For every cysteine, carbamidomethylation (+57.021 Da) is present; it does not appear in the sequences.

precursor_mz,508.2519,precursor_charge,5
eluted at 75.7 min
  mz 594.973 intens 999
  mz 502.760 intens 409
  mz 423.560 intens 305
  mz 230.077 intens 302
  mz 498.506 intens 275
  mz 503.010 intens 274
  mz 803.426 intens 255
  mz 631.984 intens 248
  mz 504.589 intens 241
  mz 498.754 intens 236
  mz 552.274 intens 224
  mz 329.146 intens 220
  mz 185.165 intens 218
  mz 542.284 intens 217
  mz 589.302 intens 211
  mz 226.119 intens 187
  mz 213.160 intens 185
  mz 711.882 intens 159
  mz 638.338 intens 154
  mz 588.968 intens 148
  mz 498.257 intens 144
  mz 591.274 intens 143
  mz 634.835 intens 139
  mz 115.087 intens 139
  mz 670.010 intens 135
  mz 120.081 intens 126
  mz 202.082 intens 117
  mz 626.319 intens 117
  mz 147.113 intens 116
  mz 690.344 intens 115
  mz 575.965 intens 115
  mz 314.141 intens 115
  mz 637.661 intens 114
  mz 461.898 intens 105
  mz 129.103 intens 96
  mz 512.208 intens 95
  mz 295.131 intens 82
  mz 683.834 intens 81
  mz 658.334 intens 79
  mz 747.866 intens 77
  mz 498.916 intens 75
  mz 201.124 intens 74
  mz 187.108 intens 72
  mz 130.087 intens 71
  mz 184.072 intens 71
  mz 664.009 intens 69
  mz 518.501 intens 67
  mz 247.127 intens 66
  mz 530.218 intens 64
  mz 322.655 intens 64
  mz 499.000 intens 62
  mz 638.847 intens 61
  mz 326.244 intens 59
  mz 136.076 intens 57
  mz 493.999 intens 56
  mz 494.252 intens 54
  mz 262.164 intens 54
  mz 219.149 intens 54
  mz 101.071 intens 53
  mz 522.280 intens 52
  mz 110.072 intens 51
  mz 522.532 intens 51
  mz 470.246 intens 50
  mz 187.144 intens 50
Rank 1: NDVSNPQGTLQDGTSRFTCRRK (confident)
Mods: only the fixed ones | Molecular formula: C102H169N37O37S | Monoisotopic mass: 2536.2201 Da | Precursor mass error: +1.2 ppm | Share of listed intensity explained: 45% | Bonds covered: 11 of 21
Peaks accounted for: {"imm(Q)": 101.071, "imm(F)": 120.081, "y1-H2O": 129.103, "y1-NH3": 130.087, "y1": 147.113, "internal VS": 187.108, "a2": 202.082, "internal PQ": 226.119, "b2": 230.077, "b3": 329.146, "y10+++": 423.560, "y11+++": 461.898, "y12+++": 504.589, "b5-H2O": 512.208, "b5": 530.218, "y13+++": 542.284, "y14+++": 575.965, "y15+++": 594.973, "y10-NH3++": 626.319, "y10++": 634.835, "y16+++": 637.661, "y17+++": 670.010, "y11-NH3++": 683.834, "y12-NH3++": 747.866}

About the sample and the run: This one is from Homo sapiens. Sample conditions: method: Q Exactive, LC-MS/MS. Proteins were digested with trypsin. The spectra were recorded with HCD fragmentation.